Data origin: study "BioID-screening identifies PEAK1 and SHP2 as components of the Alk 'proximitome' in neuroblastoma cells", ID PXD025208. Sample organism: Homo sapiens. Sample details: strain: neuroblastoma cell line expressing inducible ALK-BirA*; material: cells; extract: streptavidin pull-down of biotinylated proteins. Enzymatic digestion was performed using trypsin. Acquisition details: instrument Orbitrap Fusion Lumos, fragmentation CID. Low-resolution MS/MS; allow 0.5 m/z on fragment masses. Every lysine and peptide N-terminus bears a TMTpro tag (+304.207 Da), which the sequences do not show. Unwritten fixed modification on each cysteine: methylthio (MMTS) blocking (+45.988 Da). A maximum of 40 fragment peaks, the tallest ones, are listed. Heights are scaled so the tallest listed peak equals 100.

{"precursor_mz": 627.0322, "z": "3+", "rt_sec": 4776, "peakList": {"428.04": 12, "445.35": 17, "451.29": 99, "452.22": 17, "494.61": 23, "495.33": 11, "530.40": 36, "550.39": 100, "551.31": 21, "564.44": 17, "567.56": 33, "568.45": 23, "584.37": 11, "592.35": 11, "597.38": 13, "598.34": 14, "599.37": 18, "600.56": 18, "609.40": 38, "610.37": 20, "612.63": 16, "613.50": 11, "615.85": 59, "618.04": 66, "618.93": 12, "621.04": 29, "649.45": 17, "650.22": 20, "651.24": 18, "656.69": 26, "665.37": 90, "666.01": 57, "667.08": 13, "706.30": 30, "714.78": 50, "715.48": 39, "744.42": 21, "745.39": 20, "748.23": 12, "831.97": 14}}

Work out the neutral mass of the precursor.
1878.075 Da, where the mass equals 3 times (m/z − 1.00728).

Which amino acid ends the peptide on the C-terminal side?
The residue is lysine (K).

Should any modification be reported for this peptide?
Negative.

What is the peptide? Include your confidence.
#1 CPGPLAVANGVVK (prob. 99%)

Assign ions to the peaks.
550.39 y2+ | 451.29 y1+ | 665.37 b11++ or y11++ | 615.85 b10++ | 714.78 b12++ | 530.40 b8++ | 706.30 y4+ | 445.35 b6++ | 452.22 y1+ isotope | 649.45 y3+

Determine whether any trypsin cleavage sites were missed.
Zero.

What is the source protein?
SEC23-interacting protein (SEC23IP, Q9Y6Y8), residues 604 to 616.